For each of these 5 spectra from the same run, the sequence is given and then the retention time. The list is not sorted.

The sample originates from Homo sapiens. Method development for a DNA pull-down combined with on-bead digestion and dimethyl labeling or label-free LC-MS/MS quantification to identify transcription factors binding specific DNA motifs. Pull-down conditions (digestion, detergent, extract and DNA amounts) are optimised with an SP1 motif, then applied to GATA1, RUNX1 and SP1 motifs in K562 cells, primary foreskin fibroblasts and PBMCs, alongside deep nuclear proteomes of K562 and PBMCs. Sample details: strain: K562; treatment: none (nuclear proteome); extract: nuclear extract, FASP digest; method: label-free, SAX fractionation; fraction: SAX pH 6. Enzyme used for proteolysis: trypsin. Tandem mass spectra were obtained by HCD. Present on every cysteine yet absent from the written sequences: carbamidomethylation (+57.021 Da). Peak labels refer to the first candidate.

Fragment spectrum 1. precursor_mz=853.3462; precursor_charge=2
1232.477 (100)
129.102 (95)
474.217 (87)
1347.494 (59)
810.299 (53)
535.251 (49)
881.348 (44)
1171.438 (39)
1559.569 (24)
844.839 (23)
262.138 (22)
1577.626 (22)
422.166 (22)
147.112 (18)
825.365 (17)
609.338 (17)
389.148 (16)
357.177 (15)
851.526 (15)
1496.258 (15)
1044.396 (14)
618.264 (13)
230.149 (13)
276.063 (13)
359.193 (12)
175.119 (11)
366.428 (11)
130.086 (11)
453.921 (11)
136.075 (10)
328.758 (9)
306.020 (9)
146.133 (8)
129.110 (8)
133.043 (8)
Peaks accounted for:
147.112  y1
262.138  y2
422.166  y3
535.251  y4
810.299  y6
881.348  y7
1044.396  y8
1232.477  y10
1347.494  y11
230.149  b2
359.193  b3
474.217  b4
1171.438  b10
1559.569  b13
129.102  y1-H2O
130.086  y1-NH3
844.839  prec-NH3 2+
276.063  int CD
389.148  int CDL
133.043  immonium C(cam)
136.075  immonium Y
Top candidate: KTEN(+0.98)GMYACDLCDK, firm, 99%
Recorded at 37.2 min

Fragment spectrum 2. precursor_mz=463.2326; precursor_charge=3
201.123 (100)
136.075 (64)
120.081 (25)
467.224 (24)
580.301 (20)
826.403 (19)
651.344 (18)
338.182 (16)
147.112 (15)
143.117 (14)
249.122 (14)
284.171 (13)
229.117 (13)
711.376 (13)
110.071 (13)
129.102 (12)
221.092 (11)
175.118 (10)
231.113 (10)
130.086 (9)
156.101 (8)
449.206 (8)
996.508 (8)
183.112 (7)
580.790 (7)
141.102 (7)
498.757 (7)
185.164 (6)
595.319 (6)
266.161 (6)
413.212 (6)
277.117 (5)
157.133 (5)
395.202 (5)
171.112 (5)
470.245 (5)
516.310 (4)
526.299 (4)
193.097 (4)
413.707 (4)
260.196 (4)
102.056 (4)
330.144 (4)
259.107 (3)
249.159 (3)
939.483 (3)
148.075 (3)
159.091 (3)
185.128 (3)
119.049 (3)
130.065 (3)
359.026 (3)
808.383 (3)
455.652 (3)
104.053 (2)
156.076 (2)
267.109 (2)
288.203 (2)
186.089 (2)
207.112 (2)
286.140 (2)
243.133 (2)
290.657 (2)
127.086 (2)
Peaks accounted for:
147.112  y1
284.171  y2
413.212  y3
207.112  y3 2+
526.299  y4
711.376  y6
826.403  y7
413.707  y7 2+
939.483  y8
470.245  y8 2+
996.508  y9
498.757  y9 2+
229.117  b2
449.206  b4
129.102  y1-H2O
130.086  y1-NH3
266.161  y2-H2O
395.202  y3-H2O
808.383  y7-H2O
201.123  a2
143.117  int GL-CO
171.112  int GL
193.097  int YG-CO
221.092  int YG
243.133  int IE
267.109  int EH
286.140  int GLN(+0.98)
102.056  immonium E
110.071  immonium H
136.075  immonium Y
Top candidate: DIYGLN(+0.98)GQIEHK, firm, 99%
Recorded at 72.4 min

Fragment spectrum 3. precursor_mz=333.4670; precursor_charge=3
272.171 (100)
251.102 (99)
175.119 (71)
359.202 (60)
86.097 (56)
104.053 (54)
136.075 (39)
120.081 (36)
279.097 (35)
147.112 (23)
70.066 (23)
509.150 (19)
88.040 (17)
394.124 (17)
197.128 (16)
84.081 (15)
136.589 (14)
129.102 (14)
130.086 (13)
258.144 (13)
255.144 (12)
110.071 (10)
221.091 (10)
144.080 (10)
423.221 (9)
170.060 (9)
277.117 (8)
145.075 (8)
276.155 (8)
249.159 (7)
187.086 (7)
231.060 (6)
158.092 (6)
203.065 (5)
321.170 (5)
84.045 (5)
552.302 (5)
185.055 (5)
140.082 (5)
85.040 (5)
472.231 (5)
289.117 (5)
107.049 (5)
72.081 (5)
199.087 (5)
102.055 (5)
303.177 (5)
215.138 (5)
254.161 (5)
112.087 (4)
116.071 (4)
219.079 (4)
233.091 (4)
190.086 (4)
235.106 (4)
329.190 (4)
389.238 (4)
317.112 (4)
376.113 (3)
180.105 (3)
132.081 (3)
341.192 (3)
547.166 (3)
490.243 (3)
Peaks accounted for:
175.119  y1
272.171  y2
136.589  y2 2+
359.202  y3
180.105  y3 2+
490.243  y4
279.097  b2
394.124  b3
509.150  b4
158.092  y1-NH3
254.161  y2-H2O
255.144  y2-NH3
341.192  y3-H2O
472.231  y4-H2O
376.113  b3-H2O
88.040  a1
251.102  a2
203.065  int DD-CO
219.079  int MS
231.060  int DD
70.066  immonium P
104.053  immonium M
112.087  immonium R-NH3
136.075  immonium Y
Top candidate: DYDDMSPR, firm, 99%
Recorded at 24.6 min

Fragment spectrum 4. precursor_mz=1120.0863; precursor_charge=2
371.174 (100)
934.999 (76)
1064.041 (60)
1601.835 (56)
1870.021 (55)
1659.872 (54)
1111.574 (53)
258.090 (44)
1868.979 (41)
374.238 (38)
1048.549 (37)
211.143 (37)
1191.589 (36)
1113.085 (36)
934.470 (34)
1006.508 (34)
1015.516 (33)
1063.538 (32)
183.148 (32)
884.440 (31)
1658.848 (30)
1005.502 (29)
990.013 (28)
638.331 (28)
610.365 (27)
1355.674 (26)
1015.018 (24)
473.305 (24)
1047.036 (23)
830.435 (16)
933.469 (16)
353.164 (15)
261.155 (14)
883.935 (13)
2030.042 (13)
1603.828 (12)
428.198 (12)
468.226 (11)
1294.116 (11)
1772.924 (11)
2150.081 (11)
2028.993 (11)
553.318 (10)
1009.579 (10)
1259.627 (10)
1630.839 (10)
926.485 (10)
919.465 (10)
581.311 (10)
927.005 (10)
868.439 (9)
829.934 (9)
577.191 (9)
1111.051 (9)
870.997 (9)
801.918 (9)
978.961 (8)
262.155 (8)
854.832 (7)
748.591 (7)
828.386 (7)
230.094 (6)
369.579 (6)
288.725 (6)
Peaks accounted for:
261.155  y2
374.238  y3
473.305  y4
610.365  y5
868.439  y7
1005.502  y8
1191.589  y9
1601.835  y13
1658.848  y14
829.934  y14 2+
1868.979  y16
934.999  y16 2+
1015.018  y17 2+
1063.538  y18 2+
211.143  b2
371.174  b3
468.226  b4
581.311  b5
638.331  b6
883.935  b15 2+
933.469  b16 2+
990.013  b17 2+
1047.036  b18 2+
926.485  y16-NH3 2+
1006.508  y17-NH3 2+
353.164  b3-H2O
183.148  a2
553.318  a5
1111.574  prec-NH3 2+
230.094  int PC-CO
258.090  int PC
428.198  int CPLG
830.435  y14 2+ isotope
1015.516  y17 2+ isotope
1064.041  y18 2+ isotope
Top candidate: LPCPLGPLTVWHEEHVLNK, firm, 99%
Recorded at 158.5 min

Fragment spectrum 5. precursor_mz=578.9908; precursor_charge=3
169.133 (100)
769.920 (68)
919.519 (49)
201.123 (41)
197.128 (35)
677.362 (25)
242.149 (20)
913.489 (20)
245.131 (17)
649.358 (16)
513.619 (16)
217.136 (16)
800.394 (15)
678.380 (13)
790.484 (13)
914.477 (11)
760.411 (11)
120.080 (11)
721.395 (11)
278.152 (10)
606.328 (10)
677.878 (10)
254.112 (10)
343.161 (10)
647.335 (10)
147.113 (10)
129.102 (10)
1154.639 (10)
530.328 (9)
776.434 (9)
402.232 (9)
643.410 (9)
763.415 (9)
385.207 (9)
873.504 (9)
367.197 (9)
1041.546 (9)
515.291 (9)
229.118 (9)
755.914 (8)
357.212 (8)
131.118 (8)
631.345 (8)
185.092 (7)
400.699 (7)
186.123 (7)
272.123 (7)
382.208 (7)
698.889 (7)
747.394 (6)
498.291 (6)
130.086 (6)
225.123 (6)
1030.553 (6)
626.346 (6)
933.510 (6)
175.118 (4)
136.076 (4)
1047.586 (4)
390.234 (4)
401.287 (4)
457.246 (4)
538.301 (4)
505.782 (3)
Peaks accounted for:
147.113  y1
278.152  y2
606.328  y5
677.362  y6
776.434  y7
913.489  y8
457.246  y8 2+
1041.546  y9
1154.639  y10
677.878  y12 2+
721.395  y13 2+
769.920  y14 2+
513.619  y14 3+
197.128  b2
129.102  y1-H2O
130.086  y1-NH3
169.133  a2
254.112  int PSS-H2O
272.123  int PSS
385.207  int PSSI
498.291  int PSSIL
626.346  int PSSILQ
678.380  y12 2+ isotope
Top candidate: PVPSSILQHVASLQMK, firm, 98%
Recorded at 156.7 min